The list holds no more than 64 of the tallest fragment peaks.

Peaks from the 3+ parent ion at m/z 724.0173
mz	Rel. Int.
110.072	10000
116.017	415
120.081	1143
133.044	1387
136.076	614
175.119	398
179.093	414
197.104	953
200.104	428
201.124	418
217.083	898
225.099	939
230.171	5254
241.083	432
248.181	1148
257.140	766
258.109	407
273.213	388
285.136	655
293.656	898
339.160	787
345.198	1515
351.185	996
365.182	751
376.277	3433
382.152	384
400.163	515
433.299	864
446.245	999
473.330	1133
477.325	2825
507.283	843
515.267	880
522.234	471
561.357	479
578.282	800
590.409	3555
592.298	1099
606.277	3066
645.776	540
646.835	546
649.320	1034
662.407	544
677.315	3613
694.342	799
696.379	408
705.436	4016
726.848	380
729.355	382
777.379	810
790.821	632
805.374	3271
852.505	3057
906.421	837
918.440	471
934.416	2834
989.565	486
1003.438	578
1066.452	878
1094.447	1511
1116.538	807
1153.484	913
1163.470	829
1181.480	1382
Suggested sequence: [TMT6plex]-DTC[Carbamidomethyl]AQEC[Carbamidomethyl]SHFN[Deamidated]LTK[TMT6plex]
ID confidence: very high, 99%
Modified residues: a TMT 6/10/11-plex tag on the N-terminus, carbamidomethylation on C3, carbamidomethylation on C7, deamidation on N11 and a TMT 6/10/11-plex tag on K14
Calculated mass: 2169.0236 Da
Mass error: +3.0 ppm
Intensity explained: 76%
Bond coverage: 13 of 13
Measured neutral mass: 2169.030 Da
Stretches of unproven order: none
Marked peaks:
imm. H: 110.072
imm. F: 120.081
imm. C(cam): 133.044
int. SH-CO: 197.104
int. AQ: 200.104
int. SH: 225.099
whole tag: 230.171
int. HF-CO: 257.140
int. QE: 258.109
int. HF: 285.136
b1: 345.198
y1: 376.277
int. HFN[Deamidated]: 400.163
b2: 446.245
y2: 477.325
a3: 578.282
y3: 590.409
b3: 606.277
a4: 649.320
b4: 677.315
y4: 705.436
a5: 777.379
b11 2+: 790.821
b5: 805.374
y5: 852.505
a6: 906.421
b6: 934.416
y6: 989.565
a7: 1066.452
b7: 1094.447
a8: 1153.484
b8-H2O: 1163.470
b8: 1181.480

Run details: The sample analysed here came from Mus musculus. Experimental condition: strain: C57BL/6J; material: pancreatic islets.